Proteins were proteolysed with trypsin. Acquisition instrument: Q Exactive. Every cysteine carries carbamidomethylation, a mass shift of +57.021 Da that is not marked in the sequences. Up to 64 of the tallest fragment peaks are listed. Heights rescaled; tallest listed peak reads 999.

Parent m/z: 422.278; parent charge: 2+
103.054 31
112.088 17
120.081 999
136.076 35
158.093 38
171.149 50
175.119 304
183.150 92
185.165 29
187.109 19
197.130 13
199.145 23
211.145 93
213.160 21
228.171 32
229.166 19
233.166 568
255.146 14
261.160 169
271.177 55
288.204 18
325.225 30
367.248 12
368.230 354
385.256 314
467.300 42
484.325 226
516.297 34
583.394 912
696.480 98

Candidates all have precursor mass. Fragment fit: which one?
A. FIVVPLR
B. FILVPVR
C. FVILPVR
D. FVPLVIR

FIVVPLR, labeled A.

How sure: 0.99
Ions assigned:
y(1): 175.119
y(2): 288.204
y(3): 385.256
y(4): 484.325
y(5): 583.394
y(6): 696.480
b(2): 261.160
y(1)-NH3: 158.093
y(2)-NH3: 271.177
y(3)-H2O: 367.248
y(3)-NH3: 368.230
y(4)-NH3: 467.300
a(2): 233.166
internal-VV-CO: 171.149
internal-PL-CO: 183.150
internal-IV-CO: 185.165
internal-VP: 197.130
internal-VV: 199.145
internal-PL: 211.145
internal-IV: 213.160
imm R-NH3: 112.088
imm F: 120.081